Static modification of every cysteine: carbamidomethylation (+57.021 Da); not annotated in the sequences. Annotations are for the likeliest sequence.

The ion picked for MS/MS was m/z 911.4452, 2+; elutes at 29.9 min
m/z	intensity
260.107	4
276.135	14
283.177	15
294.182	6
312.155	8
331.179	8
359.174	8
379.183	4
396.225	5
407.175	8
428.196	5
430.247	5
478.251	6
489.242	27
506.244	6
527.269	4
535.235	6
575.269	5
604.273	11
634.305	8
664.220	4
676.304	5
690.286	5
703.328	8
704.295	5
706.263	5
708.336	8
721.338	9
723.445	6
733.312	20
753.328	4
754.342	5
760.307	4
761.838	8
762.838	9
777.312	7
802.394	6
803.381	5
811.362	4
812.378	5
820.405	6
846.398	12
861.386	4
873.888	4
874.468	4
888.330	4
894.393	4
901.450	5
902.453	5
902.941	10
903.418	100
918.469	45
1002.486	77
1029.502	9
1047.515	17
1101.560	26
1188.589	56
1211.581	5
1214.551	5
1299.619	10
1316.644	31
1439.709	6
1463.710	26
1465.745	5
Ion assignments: 260.107 (int AGM), 276.135 (int FQ), 331.179 (a4), 359.174 (b4), 407.175 (int MFQ), 478.251 (a5), 489.242 (y4), 506.244 (b5), 604.273 (y5), 634.305 (b6), 703.328 (b7-H2O), 721.338 (b7), 733.312 (y6), 802.394 (b8-H2O), 803.381 (b8-NH3), 820.405 (b8), 846.398 (y7), 903.418 (y8), 1002.486 (y9), 1101.560 (y10), 1188.589 (y11), 1299.619 (y12-NH3), 1316.644 (y12), 1463.710 (y13)
Best candidate: VAGMFQSVVGLEDGQER, near certain, 99%
Theoretical neutral mass: 1820.8727 Da
Precursor mass error: +1.7 ppm
Explained intensity: 64%
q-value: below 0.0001
Protein match: Uncharacterized protein (MXAN_4674, Q1D3D3)
Taxon: Myxococcus xanthus
Measured neutral mass: 1820.876 Da
Order not shown by the fragments: V1-M4, G14-R17

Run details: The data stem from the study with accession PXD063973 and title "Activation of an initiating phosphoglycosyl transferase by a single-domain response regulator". The sample was prepared from Myxococcus xanthus DK 1622. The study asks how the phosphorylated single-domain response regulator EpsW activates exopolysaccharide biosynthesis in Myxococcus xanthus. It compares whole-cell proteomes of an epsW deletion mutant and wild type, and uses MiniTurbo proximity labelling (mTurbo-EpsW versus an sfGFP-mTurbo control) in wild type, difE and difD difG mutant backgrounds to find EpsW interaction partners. Recorded for this sample: strain: DK1622 background; material: cells. Digestion protease: trypsin. MS/MS on Orbitrap Exploris 480, fragmentation by HCD.